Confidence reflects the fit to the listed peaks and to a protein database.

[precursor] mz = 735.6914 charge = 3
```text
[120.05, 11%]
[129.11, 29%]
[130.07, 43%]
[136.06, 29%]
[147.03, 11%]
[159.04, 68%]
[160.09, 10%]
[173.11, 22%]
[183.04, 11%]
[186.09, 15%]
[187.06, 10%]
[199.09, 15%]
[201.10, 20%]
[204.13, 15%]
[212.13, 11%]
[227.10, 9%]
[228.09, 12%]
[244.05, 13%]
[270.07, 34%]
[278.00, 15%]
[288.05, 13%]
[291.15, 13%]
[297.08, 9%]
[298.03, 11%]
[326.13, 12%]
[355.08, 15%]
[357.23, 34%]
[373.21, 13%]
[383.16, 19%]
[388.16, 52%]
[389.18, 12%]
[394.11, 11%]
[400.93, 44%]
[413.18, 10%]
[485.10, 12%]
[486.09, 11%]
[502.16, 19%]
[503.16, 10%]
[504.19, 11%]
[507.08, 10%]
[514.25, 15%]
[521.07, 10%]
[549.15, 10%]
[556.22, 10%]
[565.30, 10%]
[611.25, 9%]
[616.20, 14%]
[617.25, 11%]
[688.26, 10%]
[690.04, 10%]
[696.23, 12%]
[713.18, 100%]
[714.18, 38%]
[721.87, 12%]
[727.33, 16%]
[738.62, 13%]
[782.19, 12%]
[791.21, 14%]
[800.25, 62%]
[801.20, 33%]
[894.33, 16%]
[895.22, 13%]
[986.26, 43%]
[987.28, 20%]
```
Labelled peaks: 147.03: y1 +K; 204.13: y2 +G; 291.15: y3 +S; 388.16: y4 +P; 502.16: y5 +N; 616.20: y6 +N; 713.18: y7 +P; 357.23: y7++; 800.25: y8 +S; 986.26: y9 +W; 201.10: b2 +IS; 288.05: b3 +S; 514.25: b5 +II; 791.21: b7 +NY; 696.23: y7-NH3; 183.04: b2-H2O; 270.07: b3-H2O; 383.16: b4-H2O; 611.25: b6-NH3; 173.11: a2; 400.93: b4 or y8++; 136.06: Imm-Y; 159.04: Imm-W; 389.18: y4 iso1; 714.18: y7 iso1; 801.20: y8 iso1; 987.28: y9 iso1
Proposed peptide: ISSIINYNEGQWSPNNPSGK
Conf.: high
Chemical formula: C96H145N27O33
Theoretical neutral mass: 2204.0498 Da
Share of listed intensity explained: 62%
Cleavages seen: 13 of 19
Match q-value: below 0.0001
Order not fixed by the main ion series: I1-S2, N6-Y7, N8-Q11

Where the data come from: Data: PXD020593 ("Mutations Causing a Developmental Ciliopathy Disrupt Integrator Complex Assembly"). The study covers Drosophila melanogaster and Homo sapiens. Conditions of this sample: strain: S2. The peptides result from digestion with trypsin. MS/MS acquired on Orbitrap Fusion. The fragment scans are low resolution (about ±0.5 m/z).